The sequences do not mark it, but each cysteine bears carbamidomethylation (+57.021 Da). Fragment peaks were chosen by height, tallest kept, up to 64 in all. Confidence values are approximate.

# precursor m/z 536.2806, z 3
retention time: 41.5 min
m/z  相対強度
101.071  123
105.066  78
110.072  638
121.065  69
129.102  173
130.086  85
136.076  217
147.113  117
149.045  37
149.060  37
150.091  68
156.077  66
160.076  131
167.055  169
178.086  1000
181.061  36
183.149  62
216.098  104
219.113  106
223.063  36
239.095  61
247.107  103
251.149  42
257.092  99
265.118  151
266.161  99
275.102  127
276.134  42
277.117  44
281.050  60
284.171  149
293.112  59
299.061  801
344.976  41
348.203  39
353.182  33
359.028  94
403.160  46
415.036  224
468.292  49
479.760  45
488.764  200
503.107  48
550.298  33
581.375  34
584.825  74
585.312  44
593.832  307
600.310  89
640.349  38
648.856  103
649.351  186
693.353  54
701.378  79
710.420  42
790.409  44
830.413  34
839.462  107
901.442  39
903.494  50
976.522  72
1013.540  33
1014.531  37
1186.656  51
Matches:
#1 (+42.01)-YSQPLHEEIALHK | 99%
Mods: acetylation on the N-terminus
Calculated mass: 1605.8151 Da
Error: +3.0 ppm
Residues whose order the peaks leave open: P4-L5, A10-L11
Marked peaks:
y1+: 147.113
y2+: 284.171
y4+: 468.292
y5+: 581.375
y6+: 710.420
y7+: 839.462
y8+: 976.522
y8++: 488.764
y10+: 1186.656
y10++: 593.832
y12++: 701.378
b2+: 293.112
y1-H2O+: 129.102
y1-NH3+: 130.086
y2-H2O+: 266.161
y8-H2O++: 479.760
y10-H2O++: 584.825
y11-H2O++: 648.856
y11-NH3++: 649.351
b2-H2O+: 275.102
b3-H2O+: 403.160
a1+: 178.086
a2+: 265.118
int. SQ: 216.098
int. LH: 251.149
int. PLH: 348.203
immonium Q: 101.071
immonium H: 110.072
immonium Y: 136.076

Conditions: The sample was obtained from Homo sapiens. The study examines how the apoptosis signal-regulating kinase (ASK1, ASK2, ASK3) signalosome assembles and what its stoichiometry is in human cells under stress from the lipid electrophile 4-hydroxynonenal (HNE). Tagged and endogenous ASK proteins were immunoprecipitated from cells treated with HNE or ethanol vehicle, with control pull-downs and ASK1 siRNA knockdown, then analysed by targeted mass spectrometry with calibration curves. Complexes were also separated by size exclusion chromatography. Experimental condition: tag: HA. Digestion of the proteins employed trypsin. Fragmentation used: HCD.